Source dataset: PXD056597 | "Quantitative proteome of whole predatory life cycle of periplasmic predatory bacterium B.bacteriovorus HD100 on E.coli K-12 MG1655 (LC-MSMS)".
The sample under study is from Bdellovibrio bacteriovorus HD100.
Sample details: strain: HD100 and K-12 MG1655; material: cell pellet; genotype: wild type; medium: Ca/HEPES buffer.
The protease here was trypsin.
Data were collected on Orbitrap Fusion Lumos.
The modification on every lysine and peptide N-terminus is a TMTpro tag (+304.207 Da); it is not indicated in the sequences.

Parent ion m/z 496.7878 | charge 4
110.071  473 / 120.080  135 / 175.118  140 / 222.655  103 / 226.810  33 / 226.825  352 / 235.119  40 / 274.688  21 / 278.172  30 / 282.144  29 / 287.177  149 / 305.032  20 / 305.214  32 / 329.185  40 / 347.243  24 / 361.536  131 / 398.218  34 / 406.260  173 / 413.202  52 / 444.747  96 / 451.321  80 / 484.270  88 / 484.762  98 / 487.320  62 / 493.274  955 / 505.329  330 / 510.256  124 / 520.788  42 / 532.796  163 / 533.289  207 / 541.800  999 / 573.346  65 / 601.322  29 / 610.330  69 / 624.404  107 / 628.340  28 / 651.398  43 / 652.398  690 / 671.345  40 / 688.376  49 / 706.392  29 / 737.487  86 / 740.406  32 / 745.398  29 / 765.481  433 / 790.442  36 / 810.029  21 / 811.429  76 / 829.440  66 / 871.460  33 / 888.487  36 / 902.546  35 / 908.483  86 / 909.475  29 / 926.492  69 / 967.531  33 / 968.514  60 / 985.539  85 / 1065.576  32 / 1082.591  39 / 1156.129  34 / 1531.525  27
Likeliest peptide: TVFIHPPSIDELRR [99%]
Formula: C84[13C]7H147N23[15N]2O24 | Monoisotopic mass: 1983.1226 Da | Precursor mass error: -0.3 ppm | Intensity explained: 86% | Bonds covered: 11 of 13 | Organism: Bdellovibrio bacteriovorus | Residues whose order the peaks leave open: S8-I9, L12-R13
Ions assigned: Imm-H (110.071), Imm-F (120.080), y1 (175.118), y3++ (222.655), int(HP) (235.119), y4-H2O++ (278.172), int(PPS) (282.144), y4++ (287.177), whole tag (305.214), y8+++ (329.185), y9+++ (361.536), int(FIH) (398.218), b1 (406.260), int(PSID) (413.202), y7++ (444.747), y8-H2O++ (484.270), y8-NH3++ (484.762), b2-H2O (487.320), y8++ (493.274), b2 (505.329), int(PPSID) (510.256), y9-H2O++ (532.796), y9-NH3++ (533.289), y9++ (541.800), y4 (573.346), y10-H2O++ (601.322), y10++ (610.330), a3 (624.404), b3 (652.398), y5-NH3 (671.345), y5 (688.376), b10++ (706.392), a4 (737.487), y12++ (740.406), b4 (765.481), y7-NH3 (871.460), y7 (888.487), b5 (902.546), y8-H2O (967.531), y8-NH3 (968.514), y8 (985.539), y9-NH3 (1065.576), y9 (1082.591)